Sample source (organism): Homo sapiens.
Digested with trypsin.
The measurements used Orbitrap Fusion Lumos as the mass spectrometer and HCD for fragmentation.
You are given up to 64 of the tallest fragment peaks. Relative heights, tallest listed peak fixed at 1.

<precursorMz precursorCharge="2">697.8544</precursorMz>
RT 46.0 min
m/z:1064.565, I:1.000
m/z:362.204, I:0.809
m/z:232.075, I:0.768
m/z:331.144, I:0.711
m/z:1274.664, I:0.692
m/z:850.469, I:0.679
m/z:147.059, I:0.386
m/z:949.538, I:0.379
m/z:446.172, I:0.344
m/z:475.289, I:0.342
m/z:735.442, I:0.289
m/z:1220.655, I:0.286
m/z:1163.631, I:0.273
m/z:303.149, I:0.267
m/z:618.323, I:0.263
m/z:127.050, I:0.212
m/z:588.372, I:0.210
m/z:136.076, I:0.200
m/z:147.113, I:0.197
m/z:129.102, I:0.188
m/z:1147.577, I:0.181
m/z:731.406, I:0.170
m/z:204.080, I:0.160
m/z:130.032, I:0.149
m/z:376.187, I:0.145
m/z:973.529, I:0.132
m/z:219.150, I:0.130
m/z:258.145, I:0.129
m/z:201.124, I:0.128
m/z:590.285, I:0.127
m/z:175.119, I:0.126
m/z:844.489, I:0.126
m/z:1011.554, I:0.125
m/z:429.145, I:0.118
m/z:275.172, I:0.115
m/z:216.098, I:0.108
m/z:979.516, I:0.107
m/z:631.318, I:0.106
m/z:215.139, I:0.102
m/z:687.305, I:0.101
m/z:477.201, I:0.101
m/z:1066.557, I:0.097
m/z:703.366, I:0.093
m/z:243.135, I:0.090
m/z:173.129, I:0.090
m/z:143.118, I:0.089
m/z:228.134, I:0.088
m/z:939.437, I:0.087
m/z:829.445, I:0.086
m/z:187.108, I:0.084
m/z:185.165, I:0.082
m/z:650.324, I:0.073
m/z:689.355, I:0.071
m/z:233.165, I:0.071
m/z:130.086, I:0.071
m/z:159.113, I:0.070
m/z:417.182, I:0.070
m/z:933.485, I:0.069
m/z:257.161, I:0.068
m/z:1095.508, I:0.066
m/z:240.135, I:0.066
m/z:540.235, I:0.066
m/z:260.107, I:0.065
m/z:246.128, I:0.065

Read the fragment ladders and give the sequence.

In neutral form, the 2+ precursor at m/z 697.8544 has a mass of 1393.694 Da.

y fragments, read from the C-terminus, starting with one water and one proton (19.018):
y1 147.113: +128.095 = K
y2 275.172: +128.059 = Q
y3 362.204: +87.032 = S
y4 475.289: +113.085 = L/I
y5 588.372: +113.083 = L/I
y6 735.442: +147.070 = F
y7 850.469: +115.027 = D
y8 949.538: +99.069 = V
y9 1064.565: +115.027 = D
y10 1163.631: +99.066 = V
y11 1220.655: +57.024 = G
What remains between the final y ion and the whole peptide (MH+)? 174.05 = possibly S + S

b-ion series, N-terminus onward, starting at 1.007 (a proton):
b2 232.075: +231.068 = possibly A + C(+57.02)
b3 331.144: +99.069 = V
b4 446.172: +115.028 = D

These steps get as far as <174.05>GVDVDFLLSQK, leaving the gaps open. Mass does not tell L from I, so L stands for either.

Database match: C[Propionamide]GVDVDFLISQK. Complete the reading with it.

C[Propionamide] accounts for the 174.05 gap (calc. 174.046).
Its calculated mass is 1393.691 Da, and the precursor gives 1393.694.

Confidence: 0.90
Identified fragments:
y1	147.113
y2	275.172
y3	362.204
y4	475.289
y5	588.372
y6	735.442
y7	850.469
y8	949.538
y9	1064.565
y10	1163.631
y11	1220.655
b2	232.075
b3	331.144
b4	446.172
y1-18	129.102
y1-17	130.086
y2-18	257.161
y2-17	258.145
a1	147.059
a2	204.080
a3	303.149
internal-IS-28	173.129
internal-IS	201.124
internal-SQ	216.098
internal-DFL	376.187
internal-DVDF	477.201